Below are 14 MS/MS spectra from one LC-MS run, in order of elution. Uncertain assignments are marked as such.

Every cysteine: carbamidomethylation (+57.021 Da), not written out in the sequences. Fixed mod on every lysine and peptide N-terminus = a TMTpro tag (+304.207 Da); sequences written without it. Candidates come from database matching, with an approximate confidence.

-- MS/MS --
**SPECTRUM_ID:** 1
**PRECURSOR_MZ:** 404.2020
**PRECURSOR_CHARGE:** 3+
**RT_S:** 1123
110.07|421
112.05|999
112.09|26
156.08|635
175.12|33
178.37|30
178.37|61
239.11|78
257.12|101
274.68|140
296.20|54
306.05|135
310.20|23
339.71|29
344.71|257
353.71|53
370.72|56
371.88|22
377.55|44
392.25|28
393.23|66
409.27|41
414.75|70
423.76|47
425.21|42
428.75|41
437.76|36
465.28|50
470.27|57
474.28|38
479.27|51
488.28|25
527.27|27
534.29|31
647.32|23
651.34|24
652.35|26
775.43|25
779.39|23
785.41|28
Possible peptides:
- SRAS(+79.97)PATH - firm
Modifications: phosphorylation on S4
Intensity explained: 48%
Peak assignments: imm(H) (110.07), imm(R-NH3) (112.09), y1 (156.08), y2-H2O (239.11), y2 (257.12), b2^2 (274.68), b3^2 (310.20), b4-H3PO4^2 (344.71), b1 (392.25), b5-H3PO4^2 (393.23), y4 (425.21), b6-H3PO4^2 (428.75), b7-H3PO4^2 (479.27)

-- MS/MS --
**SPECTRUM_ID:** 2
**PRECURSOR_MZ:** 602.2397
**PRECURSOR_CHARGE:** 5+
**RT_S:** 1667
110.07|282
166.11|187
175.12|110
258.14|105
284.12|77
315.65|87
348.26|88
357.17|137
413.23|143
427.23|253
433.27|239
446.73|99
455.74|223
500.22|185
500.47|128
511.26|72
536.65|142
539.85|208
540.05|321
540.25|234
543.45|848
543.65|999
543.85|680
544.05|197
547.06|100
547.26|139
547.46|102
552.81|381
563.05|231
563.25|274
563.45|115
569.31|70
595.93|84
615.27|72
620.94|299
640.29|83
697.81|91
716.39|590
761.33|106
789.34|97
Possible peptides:
- GAPADHGPEGS(+79.97)GGERHS(+79.97)DTDS(+79.97)DRR - speculative
- GAPADHGPEGSGGERHS(+79.97)DT(+79.97)DS(+79.97)DRR - speculative
- GAPADHGPEGS(+79.97)GGERHSDT(+79.97)DS(+79.97)DRR - speculative
Peak assignments (top candidate): imm(H) (110.07), y2^2 (166.11), y1 (175.12), y4-H3PO4^2 (258.14), int(PAD) (284.12), y5-H3PO4^2 (315.65), b6^2 (427.23), b2 (433.27), b7-H2O^2 (446.73), b7^2 (455.74), b5 (716.39)

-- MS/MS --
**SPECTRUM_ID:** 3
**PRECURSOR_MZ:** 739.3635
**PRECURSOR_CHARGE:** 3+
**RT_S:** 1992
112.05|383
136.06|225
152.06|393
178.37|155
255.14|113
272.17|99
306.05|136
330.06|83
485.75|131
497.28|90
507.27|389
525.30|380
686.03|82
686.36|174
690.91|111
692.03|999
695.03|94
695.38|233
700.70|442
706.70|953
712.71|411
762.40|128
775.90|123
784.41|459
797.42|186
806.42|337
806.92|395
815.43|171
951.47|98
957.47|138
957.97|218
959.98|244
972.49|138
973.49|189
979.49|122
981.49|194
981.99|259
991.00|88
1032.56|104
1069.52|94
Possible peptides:
- SN(+0.98)GPT(+79.97)HTSPTRPTPQPR - good
Modifications: deamidation on N2 and phosphorylation on T5
Intensity explained: 33%
Peak assignments: y2-NH3 (255.14), y2 (272.17), y4 (497.28), b2 (507.27), y9^2 (525.30), y6 (695.38), precursor-H3PO4^3 (706.70), y15-H3PO4^2 (806.42), y15-H3PO4^2 isotope (806.92), y9-NH3 (1032.56), b8-H3PO4 (1069.52)

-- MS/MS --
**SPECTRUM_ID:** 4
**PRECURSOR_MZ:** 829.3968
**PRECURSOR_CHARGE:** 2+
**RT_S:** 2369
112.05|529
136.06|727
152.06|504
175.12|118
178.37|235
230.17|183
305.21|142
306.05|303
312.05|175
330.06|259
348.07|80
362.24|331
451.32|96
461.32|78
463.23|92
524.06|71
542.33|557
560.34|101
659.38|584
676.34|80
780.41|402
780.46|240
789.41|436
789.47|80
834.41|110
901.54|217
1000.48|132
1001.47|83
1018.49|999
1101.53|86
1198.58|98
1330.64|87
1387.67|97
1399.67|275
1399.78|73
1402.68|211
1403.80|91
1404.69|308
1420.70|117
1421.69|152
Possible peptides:
- GPT(+79.97)PSGTNVGSSGR - good
Modifications: phosphorylation on T3
Intensity explained: 34%
Peak assignments: y1 (175.12), whole tag (305.21), b1 (362.24), y5 (463.23), b3-H3PO4 (542.33), y7 (676.34), precursor-H3PO4^2 (780.41), y9 (834.41), y11-H2O (1000.48), y11-NH3 (1001.47), y11 (1018.49), y12-H3PO4 (1101.53), y13-H3PO4 (1198.58)

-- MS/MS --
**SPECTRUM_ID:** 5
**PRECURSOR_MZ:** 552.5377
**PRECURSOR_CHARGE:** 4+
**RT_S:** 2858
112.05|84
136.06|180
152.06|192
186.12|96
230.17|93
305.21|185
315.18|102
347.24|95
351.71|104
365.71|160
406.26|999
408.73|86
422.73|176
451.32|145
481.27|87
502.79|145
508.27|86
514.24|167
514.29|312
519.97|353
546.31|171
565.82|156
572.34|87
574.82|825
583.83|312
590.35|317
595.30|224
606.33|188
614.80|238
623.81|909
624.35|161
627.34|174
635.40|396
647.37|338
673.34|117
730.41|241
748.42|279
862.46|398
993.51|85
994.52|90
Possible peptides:
- TPSGTNVGSSGRS(+79.97)PSK - good
Modifications: phosphorylation on S13
Intensity explained: 66%
Peak assignments: whole tag (305.21), b1 (406.26), y1 (451.32), y7-H3PO4^2 (502.79), y6^2 (508.27), y8-H3PO4^2 (546.31), b3-H2O (572.34), y9-H3PO4^2 (574.82), b3 (590.35), y8^2 (595.30), y9-H2O^2 (614.80), y9^2 (623.81), y10-H3PO4^2 (624.35), y3 (635.40), b4 (647.37), y10^2 (673.34), b5-H2O (730.41), b5 (748.42), b6 (862.46)

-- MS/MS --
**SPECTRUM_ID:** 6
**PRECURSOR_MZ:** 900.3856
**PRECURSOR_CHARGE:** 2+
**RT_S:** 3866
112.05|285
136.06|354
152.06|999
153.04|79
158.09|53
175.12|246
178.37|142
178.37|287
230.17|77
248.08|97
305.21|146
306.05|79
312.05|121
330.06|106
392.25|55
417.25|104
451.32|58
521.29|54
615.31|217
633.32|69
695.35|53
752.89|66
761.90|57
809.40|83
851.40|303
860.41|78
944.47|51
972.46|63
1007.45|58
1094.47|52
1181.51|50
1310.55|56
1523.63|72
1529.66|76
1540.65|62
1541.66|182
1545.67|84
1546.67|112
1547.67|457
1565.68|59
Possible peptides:
- SESSNYDS(+79.97)ELER - firm
Modifications: phosphorylation on S8
Intensity explained: 29%
Peak assignments: y1-NH3 (158.09), y1 (175.12), whole tag (305.21), b1 (392.25), y3 (417.25), b2 (521.29), y5-H3PO4 (615.31), b4 (695.35), b5 (809.40), precursor-H3PO4^2 (851.40), a6 (944.47), b6 (972.46), y8-H3PO4 (1007.45), y9-H3PO4 (1094.47), y10-H3PO4 (1181.51), y11-H3PO4 (1310.55)

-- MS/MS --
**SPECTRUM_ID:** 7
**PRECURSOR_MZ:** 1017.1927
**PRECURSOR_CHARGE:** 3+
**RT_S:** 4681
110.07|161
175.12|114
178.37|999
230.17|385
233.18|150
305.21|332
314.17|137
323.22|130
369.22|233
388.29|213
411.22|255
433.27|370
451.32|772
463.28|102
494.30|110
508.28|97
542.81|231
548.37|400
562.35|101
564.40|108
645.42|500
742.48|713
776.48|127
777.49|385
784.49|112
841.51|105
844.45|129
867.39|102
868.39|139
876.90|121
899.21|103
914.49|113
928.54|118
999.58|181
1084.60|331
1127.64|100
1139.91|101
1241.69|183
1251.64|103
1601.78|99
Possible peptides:
- QPSRITN(+0.98)GQPQQT(+79.97)TGAASGGYIK - fair
Peak assignments: whole tag (305.21), b1 (433.27), y1 (451.32), b6^2 (494.30), b7-H2O^2 (542.81), y2 (564.40), y4 (784.49), y5 (841.51), y6 (928.54), y7 (999.58), b7-H2O (1084.60), y9 (1127.64)

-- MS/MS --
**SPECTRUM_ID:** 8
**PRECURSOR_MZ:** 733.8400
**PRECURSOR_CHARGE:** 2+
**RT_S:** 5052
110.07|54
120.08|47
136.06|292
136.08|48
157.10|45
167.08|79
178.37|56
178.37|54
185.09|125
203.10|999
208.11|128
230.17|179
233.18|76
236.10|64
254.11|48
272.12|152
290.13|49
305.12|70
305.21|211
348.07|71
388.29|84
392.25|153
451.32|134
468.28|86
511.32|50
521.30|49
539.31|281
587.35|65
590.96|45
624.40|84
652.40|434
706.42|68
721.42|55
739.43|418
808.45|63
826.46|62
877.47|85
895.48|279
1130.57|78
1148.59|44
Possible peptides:
- SFISSS(+79.97)PSSPS - fair
- SFISSSPSS(+79.97)PS - speculative
Peak assignments (top candidate): imm(F) (120.08), y2-H2O (185.09), y2 (203.10), y3-H2O (272.12), y3 (290.13), whole tag (305.21), b1 (392.25), a2 (511.32), b2-H2O (521.30), b2 (539.31), a3 (624.40), b3 (652.40), b4-H2O (721.42), b4 (739.43), b5-H2O (808.45), b5 (826.46), b6-H3PO4 (895.48)

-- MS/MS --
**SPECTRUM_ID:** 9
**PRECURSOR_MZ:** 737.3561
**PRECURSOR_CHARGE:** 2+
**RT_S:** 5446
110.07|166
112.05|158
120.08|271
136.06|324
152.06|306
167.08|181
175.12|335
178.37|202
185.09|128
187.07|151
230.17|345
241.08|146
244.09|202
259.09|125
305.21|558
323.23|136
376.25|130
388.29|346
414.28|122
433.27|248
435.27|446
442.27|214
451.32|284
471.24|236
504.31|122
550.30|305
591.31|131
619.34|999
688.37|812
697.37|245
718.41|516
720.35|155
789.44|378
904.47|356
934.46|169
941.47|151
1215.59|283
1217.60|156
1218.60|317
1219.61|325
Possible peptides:
- HLS(+79.97)SDDLFR - tentative
- HLSS(+79.97)DDLFR - tentative
Peak assignments (top candidate): imm(H) (110.07), imm(F) (120.08), y1 (175.12), whole tag (305.21), a1 (414.28), y3 (435.27), b1 (442.27), b6-H3PO4^2 (471.24), y4 (550.30), precursor-H3PO4^2 (688.37), y8-H3PO4 (934.46), b6-H3PO4 (941.47)

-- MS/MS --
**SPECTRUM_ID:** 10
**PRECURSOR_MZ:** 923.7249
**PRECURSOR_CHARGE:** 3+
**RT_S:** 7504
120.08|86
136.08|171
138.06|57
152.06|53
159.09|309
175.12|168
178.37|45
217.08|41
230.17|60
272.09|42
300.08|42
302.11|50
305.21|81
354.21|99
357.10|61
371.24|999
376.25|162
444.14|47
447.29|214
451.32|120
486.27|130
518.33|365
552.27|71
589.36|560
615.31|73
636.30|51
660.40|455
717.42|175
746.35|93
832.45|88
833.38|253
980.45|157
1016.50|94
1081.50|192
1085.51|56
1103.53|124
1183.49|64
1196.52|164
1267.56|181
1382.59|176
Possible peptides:
- AAAAAGDS(+79.97)DSWDADTFSMEDPVR - good
- AAAAAGDSDS(+79.97)WDADTFSMEDPVR - speculative
Modifications: phosphorylation on S8
Intensity explained: 86%
Peak assignments (top candidate): imm(F) (120.08), imm(W) (159.09), y1 (175.12), int(DT) (217.08), int(WD) (302.11), whole tag (305.21), y3-NH3 (354.21), y3 (371.24), b1 (376.25), b2 (447.29), y4 (486.27), b3 (518.33), b4 (589.36), y5 (615.31), b5 (660.40), b6 (717.42), y6 (746.35), b7 (832.45), y7 (833.38), y8 (980.45), b9-H3PO4 (1016.50), y9 (1081.50), b10-H3PO4 (1103.53), b10-H2O (1183.49), y10 (1196.52), y11 (1267.56), y12 (1382.59)

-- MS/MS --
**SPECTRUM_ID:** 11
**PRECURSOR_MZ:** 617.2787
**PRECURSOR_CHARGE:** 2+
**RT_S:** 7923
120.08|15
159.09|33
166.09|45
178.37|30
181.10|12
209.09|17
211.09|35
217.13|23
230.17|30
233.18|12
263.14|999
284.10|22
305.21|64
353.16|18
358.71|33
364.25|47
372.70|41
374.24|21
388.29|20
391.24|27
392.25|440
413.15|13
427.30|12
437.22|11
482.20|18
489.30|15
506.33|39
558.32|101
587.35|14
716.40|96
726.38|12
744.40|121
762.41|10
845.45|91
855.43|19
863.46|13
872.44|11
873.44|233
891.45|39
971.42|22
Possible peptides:
- SPS(+79.97)WEPF - firm
Modifications: phosphorylation on S3
Intensity explained: 74%
Peak assignments: imm(F) (120.08), imm(W) (159.09), y1 (166.09), y2 (263.14), whole tag (305.21), a1 (364.25), b1 (392.25), b2 (489.30), b3-H3PO4 (558.32), b4-H3PO4 (744.40), b5-H3PO4 (873.44), b5 (971.42)

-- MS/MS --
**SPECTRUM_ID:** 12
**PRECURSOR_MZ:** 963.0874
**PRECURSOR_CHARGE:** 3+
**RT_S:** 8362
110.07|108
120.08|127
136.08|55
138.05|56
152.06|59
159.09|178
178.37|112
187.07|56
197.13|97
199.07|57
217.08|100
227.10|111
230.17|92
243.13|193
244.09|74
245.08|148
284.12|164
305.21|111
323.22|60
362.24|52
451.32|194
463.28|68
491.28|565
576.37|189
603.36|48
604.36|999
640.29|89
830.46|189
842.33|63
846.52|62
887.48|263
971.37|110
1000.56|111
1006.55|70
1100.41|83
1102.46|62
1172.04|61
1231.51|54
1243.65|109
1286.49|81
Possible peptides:
- GEIPEGLQDWEEGREDS(+79.97)EADEL - good
Modifications: phosphorylation on S17
Intensity explained: 72%
Peak assignments: imm(W) (159.09), int(EG) (187.07), int(ED-CO) (217.08), int(PE) (227.10), y2-H2O (243.13), int(QD) (244.09), int(ED) (245.08), int(PEG) (284.12), whole tag (305.21), b1 (362.24), a2 (463.28), b2 (491.28), a3 (576.37), b3 (604.36), int(PEGLQD) (640.29), b5 (830.46), b6 (887.48), b7 (1000.56), y10-H3PO4 (1102.46), b18-H3PO4^2 (1172.04), y11-H3PO4 (1231.51), b9 (1243.65)

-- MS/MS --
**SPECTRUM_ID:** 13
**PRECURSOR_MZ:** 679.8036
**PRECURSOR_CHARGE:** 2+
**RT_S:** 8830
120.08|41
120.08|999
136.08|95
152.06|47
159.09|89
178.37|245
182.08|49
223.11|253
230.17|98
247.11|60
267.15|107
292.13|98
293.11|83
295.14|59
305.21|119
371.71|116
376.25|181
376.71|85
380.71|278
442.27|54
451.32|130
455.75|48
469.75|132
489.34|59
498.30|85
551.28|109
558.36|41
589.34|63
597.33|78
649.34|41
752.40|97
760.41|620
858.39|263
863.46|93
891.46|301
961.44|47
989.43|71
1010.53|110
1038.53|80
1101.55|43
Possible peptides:
- AIS(+79.97)SDMFFG - fair
- AISS(+79.97)DMFFG - speculative
Peak assignments (top candidate): imm(F) (120.08), y2 (223.11), int(FF-CO) (267.15), int(FF) (295.14), whole tag (305.21), b1 (376.25), b2 (489.34), b3-H3PO4 (558.36), b5-H3PO4 (760.41), b5 (858.39), b6-H3PO4 (891.46), a6 (961.44), b6 (989.43), b7-H3PO4 (1038.53)

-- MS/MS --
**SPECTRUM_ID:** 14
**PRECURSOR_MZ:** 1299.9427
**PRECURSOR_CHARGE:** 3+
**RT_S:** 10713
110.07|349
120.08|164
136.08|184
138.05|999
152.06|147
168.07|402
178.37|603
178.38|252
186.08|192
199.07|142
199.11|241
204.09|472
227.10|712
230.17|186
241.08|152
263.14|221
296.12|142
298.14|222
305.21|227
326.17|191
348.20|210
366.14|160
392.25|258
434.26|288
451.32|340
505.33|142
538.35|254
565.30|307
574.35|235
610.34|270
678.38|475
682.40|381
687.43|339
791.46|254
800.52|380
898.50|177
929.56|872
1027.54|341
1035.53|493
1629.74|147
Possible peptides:
- SIS(+79.97)LLEPSESESTPEAGGLPEVFSSDEEPLHPF - good
Modifications: phosphorylation on S3
Intensity explained: 38%
Peak assignments: imm(H) (110.07), imm(F) (120.08), y2 (263.14), int(PEA) (298.14), whole tag (305.21), int(PEV) (326.17), int(PLH) (348.20), b1 (392.25), b2 (505.33), b3-H3PO4 (574.35), y5 (610.34), b4-H3PO4 (687.43), b5-H3PO4 (800.52), b5 (898.50), b6-H3PO4 (929.56), b6 (1027.54), y14 (1629.74)

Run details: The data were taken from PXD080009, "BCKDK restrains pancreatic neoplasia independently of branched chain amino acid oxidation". The sample was taken from Mus musculus. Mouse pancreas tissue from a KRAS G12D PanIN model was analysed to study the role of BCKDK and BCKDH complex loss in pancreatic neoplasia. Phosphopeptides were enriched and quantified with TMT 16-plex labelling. Sample details: material: pancreas tissue; extract: phosphopeptide enrichment (Fe-NTA). Digestion: trypsin. MS2 spectra: HCD, acquired on Orbitrap Fusion Lumos.